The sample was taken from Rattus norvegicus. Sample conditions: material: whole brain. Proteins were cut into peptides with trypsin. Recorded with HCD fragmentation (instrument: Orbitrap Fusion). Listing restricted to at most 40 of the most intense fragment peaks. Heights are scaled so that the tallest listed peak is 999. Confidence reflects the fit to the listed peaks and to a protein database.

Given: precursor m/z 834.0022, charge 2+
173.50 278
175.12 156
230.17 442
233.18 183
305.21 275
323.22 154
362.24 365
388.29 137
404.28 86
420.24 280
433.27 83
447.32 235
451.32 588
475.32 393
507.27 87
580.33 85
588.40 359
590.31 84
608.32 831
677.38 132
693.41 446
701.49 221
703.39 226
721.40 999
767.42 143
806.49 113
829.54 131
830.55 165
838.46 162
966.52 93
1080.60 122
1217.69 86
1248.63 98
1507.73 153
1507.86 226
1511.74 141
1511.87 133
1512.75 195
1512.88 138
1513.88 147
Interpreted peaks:
ion	m/z
y1 +K[+304.2071]	451.32
y4 +NSD	767.42
y5 +A	838.46
y6 +Q	966.52
b1 +[+304.2071]-G	362.24
b2 +I	475.32
b3 +L	588.40
b4 +L	701.49
b5 +Q	829.54
a2	447.32
intact tag	305.21
Best hit: [+304.2071]-GILLQANSDK[+304.2071] (confident)
PTMs: a TMTpro tag on the N-terminus and a TMTpro tag on K10
Elemental formula: C61[13C]14H129N15[15N]4O22
Monoisotopic mass: 1665.9911 Da
Error: -0.7 ppm
Explained intensity: 32%
Backbone bonds with an ion: 7 of 9
Source protein: Kinesin-like protein KIF1A (Kif1a, F1M4A4)
Organism: Rattus norvegicus
Measured neutral mass: 1665.990 Da
Residues the ladder does not order: N7-D9